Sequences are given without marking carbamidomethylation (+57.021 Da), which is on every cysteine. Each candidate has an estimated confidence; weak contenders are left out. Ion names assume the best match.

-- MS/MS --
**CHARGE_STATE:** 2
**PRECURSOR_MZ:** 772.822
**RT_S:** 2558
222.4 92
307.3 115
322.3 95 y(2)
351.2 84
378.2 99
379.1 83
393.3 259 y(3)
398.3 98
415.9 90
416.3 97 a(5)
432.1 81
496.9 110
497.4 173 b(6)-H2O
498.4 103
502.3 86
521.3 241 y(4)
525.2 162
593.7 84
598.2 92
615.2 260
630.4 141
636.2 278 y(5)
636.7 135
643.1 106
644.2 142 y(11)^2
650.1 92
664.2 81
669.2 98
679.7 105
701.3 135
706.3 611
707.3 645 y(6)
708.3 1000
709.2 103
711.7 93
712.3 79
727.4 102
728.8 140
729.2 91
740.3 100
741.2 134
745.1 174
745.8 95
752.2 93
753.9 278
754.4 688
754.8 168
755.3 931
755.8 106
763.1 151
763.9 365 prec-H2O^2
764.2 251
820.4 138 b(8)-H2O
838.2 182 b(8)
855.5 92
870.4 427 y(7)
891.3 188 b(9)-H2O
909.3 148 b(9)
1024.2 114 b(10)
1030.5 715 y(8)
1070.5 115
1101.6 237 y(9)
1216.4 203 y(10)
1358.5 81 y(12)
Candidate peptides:
#1 VSAADACYADQAM(ox)R: very high, 99%
Mods: oxidation on M13
Elemental formula: C61H97N19O24S2
Monoisotopic mass: 1543.6395 Da
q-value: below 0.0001
Order taken from the database: V1-S2, M13-R14

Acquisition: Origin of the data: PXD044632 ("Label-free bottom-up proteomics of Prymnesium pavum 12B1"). Organism of origin: Prymnesium parvum. Conditions of this sample: strain: 12B1; material: lyophilized cell pellet; extract: tryptic peptides (urea/SDS lysate). Proteins were proteolysed with trypsin. Setup: Orbitrap Fusion, CID. The fragment scans are low resolution (about ±0.5 m/z).